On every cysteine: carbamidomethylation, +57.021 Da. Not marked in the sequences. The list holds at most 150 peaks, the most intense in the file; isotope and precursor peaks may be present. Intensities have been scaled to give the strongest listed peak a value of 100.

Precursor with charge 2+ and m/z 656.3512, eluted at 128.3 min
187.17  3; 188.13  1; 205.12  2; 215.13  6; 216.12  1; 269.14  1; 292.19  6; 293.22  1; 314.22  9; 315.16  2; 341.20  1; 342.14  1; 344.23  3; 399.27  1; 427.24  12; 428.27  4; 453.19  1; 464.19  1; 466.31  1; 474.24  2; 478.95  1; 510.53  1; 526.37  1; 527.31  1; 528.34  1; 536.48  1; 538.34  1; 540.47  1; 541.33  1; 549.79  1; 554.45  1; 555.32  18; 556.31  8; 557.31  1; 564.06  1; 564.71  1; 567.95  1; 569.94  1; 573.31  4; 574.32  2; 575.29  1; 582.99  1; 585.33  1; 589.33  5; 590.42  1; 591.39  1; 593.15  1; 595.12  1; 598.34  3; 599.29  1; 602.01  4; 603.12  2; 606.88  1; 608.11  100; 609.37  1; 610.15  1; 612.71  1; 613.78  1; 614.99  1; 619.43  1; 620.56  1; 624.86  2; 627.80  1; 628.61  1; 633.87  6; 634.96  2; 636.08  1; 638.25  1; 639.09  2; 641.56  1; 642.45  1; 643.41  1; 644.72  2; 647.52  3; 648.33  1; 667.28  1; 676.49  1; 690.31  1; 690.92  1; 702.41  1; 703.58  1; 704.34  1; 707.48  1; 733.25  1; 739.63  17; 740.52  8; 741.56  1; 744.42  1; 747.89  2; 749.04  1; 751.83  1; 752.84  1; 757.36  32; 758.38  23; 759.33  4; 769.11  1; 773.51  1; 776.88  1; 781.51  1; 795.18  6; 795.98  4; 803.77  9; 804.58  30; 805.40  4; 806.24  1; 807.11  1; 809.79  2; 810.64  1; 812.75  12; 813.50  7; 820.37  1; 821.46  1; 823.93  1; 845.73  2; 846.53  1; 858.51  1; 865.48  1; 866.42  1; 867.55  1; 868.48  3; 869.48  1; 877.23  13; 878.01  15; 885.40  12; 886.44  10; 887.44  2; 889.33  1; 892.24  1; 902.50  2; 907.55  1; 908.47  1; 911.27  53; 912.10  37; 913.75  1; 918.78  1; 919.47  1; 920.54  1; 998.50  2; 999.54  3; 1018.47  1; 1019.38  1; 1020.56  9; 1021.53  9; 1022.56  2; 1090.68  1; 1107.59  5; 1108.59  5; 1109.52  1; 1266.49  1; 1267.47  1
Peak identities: 205.12 (y1), 292.19 (y2), 573.31 (y5), 757.36 (y7), 885.40 (y8), 215.13 (b2), 314.22 (b3), 427.24 (b4), 555.32 (b5), 1020.56 (b10), 1107.59 (b11), 868.48 (y8-NH3), 647.52 (p-H2O²⁺), 428.27 (b4+i), 574.32 (y5+i), 869.48 (y8-NH3+i)
Match: DVVLQPSPALSW
Estimated confidence: high, 99%
Calculated mass: 1310.6871 Da
Explained intensity: 20%
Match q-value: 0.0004

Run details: Organism(s): Homo sapiens. The sample: method: Orbitrap Fusion Lumos, chymotrypsin digest, CID. Protein digestion was performed with chymotrypsin. How were the ions fragmented? By CID. Fragment masses are of low resolution, good to about 0.5 m/z.